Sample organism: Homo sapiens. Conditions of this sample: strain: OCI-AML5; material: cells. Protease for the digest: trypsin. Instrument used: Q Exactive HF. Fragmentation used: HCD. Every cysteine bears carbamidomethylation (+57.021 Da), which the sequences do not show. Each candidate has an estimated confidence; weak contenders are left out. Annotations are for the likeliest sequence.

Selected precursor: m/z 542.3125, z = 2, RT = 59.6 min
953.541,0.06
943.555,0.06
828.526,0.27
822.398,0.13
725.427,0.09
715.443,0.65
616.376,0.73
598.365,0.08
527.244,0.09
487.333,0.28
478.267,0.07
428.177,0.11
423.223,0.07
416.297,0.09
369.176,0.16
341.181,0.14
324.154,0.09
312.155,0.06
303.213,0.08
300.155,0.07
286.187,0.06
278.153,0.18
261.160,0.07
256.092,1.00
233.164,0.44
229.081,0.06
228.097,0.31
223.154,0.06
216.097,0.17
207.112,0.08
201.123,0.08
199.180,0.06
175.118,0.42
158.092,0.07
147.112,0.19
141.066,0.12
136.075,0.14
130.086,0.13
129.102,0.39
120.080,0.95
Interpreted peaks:
ion	m/z
y1 +R	175.118
y2 +K	303.213
y3 +L	416.297
y4 +A	487.333
y5 +E	616.376
y6 +V	715.443
y7 +L	828.526
y8 +D	943.555
b1 +[+26.0157]-N	141.066
b2 +D	256.092
b3 +L	369.176
y1-NH3	158.092
y2-NH3	286.187
y5-H2O	598.365
a2	228.097
a3	341.181
VEA internal	300.155
First choice: [+26.0157]-NDLVEALKR (0.90)
PTMs: an acetaldehyde adduct on the N-terminus; Monoisotopic mass: 1082.6084 Da; Error: +1.9 ppm; Intensity explained: 55%; Bonds covered: 8 of 8